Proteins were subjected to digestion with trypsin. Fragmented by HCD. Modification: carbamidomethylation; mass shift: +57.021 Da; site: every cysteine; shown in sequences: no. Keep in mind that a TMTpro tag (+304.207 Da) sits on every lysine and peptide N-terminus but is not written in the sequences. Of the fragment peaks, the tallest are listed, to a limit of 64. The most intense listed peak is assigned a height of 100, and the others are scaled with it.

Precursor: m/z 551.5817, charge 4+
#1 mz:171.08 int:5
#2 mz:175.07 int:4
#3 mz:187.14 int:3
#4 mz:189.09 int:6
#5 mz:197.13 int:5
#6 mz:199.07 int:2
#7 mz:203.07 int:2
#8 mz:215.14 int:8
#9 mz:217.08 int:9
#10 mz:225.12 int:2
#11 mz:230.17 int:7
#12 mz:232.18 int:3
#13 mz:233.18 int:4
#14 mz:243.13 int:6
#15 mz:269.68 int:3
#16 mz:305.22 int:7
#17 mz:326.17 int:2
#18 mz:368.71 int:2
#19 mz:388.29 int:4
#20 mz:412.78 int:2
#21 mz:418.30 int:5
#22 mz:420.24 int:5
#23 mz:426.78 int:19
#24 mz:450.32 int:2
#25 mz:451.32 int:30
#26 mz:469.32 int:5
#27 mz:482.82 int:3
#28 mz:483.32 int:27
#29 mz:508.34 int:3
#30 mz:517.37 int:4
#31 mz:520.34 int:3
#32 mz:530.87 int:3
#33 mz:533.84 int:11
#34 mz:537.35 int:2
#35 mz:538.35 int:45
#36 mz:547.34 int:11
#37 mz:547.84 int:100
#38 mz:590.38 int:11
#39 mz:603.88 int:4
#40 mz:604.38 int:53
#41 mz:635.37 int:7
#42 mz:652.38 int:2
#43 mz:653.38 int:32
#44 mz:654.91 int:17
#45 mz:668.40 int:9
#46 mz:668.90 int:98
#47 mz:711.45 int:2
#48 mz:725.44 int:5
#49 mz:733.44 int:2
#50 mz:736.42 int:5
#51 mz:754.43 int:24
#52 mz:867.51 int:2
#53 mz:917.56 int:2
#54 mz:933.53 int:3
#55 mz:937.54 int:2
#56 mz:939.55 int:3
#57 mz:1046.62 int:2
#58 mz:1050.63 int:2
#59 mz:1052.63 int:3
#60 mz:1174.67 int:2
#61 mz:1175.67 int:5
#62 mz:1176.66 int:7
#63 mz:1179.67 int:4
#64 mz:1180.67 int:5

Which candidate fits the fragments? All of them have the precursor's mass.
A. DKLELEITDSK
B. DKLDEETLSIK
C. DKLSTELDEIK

A; DKLELEITDSK.

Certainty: confident, 99%
Marked peaks: y1 (451.32), y2 (538.35), y2(2+) (269.68), y3 (653.38), y4 (754.43), y5 (867.51), b1 (420.24), b2(2+) (426.78), b3(2+) (483.32), b4(2+) (547.84), b5(2+) (604.38), b6(2+) (668.90), b7(2+) (725.44), y2-H2O (520.34), y3-H2O (635.37), y4-H2O (736.42), y4-H2O(2+) (368.71), int. DS-CO (175.07), int. IT-CO (187.14), int. TD-CO (189.09), int. IT-H2O (197.13), int. TD-H2O (199.07), int. DS (203.07), int. IT (215.14), int. TD (217.08), int. LE-H2O (225.12), int. LE (243.13), intact tag (305.22)